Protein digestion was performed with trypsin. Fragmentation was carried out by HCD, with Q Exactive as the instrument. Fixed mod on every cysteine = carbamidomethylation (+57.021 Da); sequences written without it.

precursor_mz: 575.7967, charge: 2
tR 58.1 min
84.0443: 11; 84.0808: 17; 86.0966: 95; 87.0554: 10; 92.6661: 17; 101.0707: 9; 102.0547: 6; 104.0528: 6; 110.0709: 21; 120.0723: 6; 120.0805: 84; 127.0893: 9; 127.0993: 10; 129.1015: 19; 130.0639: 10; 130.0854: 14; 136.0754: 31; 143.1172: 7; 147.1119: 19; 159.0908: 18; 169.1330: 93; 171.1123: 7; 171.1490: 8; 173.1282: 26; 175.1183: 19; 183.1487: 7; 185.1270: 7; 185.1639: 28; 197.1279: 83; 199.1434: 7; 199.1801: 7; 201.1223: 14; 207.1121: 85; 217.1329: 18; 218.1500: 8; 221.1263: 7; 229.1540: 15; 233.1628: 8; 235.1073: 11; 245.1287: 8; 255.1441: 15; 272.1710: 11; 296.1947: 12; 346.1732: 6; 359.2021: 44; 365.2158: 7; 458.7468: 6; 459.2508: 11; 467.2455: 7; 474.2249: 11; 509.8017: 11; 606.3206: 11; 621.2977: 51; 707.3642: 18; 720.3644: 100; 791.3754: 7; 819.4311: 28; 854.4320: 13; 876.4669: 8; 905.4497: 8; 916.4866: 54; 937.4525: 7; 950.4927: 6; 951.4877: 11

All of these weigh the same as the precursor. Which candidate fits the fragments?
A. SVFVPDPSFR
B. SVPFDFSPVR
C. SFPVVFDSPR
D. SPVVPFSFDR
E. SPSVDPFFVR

C fits best. Match counts for b and y ions: 2 for A, 2 for B, 10 for C, 1 for D and 1 for E.

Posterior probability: 99%
Identified fragments:
immonium F 120.08
y1 175.12
a2 207.11
b2 235.11
y2-NH3 255.14
y2 272.17
int. PVV 296.19
y3 359.20
y8(2+) 458.75
y4 474.22
y5 621.30
y6 720.36
y7 819.43
y8 916.49